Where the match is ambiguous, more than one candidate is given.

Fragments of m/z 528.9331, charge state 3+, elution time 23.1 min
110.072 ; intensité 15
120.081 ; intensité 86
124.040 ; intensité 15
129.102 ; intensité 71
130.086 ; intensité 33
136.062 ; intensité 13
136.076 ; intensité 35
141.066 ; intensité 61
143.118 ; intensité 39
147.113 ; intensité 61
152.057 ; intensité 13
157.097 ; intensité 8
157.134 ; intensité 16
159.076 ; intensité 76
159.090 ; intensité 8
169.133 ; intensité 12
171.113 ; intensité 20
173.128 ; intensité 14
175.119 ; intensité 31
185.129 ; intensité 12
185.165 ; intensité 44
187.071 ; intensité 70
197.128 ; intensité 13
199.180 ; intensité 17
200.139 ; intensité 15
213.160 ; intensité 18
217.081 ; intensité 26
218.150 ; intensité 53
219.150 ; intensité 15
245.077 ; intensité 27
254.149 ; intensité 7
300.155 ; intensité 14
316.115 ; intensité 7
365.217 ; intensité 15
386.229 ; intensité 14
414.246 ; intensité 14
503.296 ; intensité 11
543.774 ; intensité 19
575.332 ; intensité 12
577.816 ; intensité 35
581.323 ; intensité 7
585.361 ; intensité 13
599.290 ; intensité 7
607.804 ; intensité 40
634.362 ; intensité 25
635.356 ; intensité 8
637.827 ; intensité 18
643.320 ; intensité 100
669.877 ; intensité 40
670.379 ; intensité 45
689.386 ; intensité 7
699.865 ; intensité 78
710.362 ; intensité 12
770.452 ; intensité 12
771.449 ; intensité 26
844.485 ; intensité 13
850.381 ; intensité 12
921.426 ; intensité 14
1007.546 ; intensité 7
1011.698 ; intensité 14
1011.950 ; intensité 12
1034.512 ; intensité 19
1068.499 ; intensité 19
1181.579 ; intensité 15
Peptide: GELAQYREMAAFAK - 0.99
Modifications: none | Calculated mass: 1583.7766 Da | Intensity explained: 49% | Protein: ATP synthase subunit alpha (atpA, B8H5I2) | Position in protein: 393-406 | Species: Caulobacter vibrioides | Residues the ladder does not order: G1-E2, Y6-M9
Interpreted peaks:
- imm. F, 120.081
- y1-H2O+, 129.102
- y1-NH3+, 130.086
- imm. Y, 136.076
- y1+, 147.113
- internal LA-CO, 157.134
- a2+, 159.076
- internal LA, 185.129
- b2+, 187.071
- y2-H2O+, 200.139
- y2+, 218.150
- y5++, 254.149
- b3+, 300.155
- y3+, 365.217
- y9++, 543.774
- y10-NH3++, 599.290
- y10++, 607.804
- y11++, 643.320
- y12++, 699.865

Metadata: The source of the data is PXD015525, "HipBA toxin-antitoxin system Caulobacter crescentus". Sampled organism(s): Caulobacter vibrioides NA1000. Sample conditions: strain: NA1000; material: cells; genotype: wild type; time: exponential phase; medium: PYE; extract: SCX fraction, IMAC phosphopeptide enrichment. The proteins were cleaved with trypsin. MS/MS on Q Exactive, fragmentation by HCD.